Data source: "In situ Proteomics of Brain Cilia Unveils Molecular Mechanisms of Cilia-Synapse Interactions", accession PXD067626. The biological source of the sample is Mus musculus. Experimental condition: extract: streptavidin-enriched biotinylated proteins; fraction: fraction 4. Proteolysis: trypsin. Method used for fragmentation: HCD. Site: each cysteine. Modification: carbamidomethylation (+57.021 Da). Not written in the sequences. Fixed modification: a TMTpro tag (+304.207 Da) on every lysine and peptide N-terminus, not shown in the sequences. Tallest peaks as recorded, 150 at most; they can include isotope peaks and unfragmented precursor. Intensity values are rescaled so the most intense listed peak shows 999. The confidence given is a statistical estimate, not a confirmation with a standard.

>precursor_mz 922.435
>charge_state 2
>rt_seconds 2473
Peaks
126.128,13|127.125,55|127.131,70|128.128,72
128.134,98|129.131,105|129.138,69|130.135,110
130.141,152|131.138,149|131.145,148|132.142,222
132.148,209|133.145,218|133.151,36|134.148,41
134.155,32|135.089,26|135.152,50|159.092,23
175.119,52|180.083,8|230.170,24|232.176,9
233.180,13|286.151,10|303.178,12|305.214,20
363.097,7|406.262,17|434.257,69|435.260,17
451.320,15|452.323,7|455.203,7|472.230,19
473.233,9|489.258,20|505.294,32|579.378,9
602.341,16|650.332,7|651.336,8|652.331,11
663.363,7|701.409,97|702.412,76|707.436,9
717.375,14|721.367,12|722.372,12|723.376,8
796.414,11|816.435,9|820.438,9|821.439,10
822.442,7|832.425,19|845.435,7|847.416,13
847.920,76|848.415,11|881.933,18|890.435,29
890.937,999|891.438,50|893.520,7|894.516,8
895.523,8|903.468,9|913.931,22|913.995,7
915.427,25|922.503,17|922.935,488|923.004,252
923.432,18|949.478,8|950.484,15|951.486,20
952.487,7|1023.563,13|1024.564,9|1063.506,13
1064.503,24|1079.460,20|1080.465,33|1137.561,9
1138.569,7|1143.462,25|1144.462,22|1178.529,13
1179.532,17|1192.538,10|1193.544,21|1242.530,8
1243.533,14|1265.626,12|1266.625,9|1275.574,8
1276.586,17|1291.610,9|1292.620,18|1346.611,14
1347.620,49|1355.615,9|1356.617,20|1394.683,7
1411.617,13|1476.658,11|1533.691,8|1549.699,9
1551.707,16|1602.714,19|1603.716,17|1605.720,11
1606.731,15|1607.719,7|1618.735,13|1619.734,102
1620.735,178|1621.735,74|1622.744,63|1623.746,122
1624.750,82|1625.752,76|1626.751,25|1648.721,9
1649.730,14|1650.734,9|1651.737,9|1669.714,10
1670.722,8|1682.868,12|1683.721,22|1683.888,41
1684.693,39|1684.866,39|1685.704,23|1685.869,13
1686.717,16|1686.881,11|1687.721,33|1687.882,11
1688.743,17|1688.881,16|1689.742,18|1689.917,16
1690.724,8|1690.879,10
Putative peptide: EAM[Oxidation]ECSDVIWQR (99%)
Mods: oxidation on M3
Molecular formula: C71[13C]7H123N19[15N]2O26S2
Bonds covered: 11 of 11
Protein match: LanC-like protein 2 (Lancl2, Q9JJK2)
Location: 346-357
Annotated peaks: 175.119 -> y1; 303.178 -> y2; 489.258 -> y3; 602.341 -> y4; 701.409 -> y5; 816.435 -> y6; 903.468 -> y7; 1063.506 -> y8; 1192.538 -> y9; 434.257 -> b1; 505.294 -> b2; 652.331 -> b3; 1143.462 -> b7; 1242.530 -> b8; 1355.615 -> b9; 286.151 -> y2-NH3; 472.230 -> y3-NH3; 1275.574 -> y10-CH4SO; 1346.611 -> y11-CH4SO; 717.375 -> b4-CH4SO; 1079.460 -> b7-CH4SO; 1178.529 -> b8-CH4SO; 1291.610 -> b9-CH4SO; 406.262 -> a1; 890.435 -> parent-CH4SO++; 913.931 -> parent-NH3++; 159.092 -> Imm-W; 305.214 -> tag ion; 126.128 -> reporter; 127.125 -> reporter; 127.131 -> reporter; 128.128 -> reporter; 128.134 -> reporter; 129.131 -> reporter; 129.138 -> reporter; 130.135 -> reporter; 130.141 -> reporter; 131.138 -> reporter; 131.145 -> reporter; 132.142 -> reporter; 132.148 -> reporter; 133.145 -> reporter; 133.151 -> reporter; 134.148 -> reporter; 134.155 -> reporter; 135.152 -> reporter; 435.260 -> b1 isotope; 473.233 -> y3-NH3 isotope; 702.412 -> y5 isotope; 1144.462 -> b7 isotope; 1179.532 -> b8-CH4SO isotope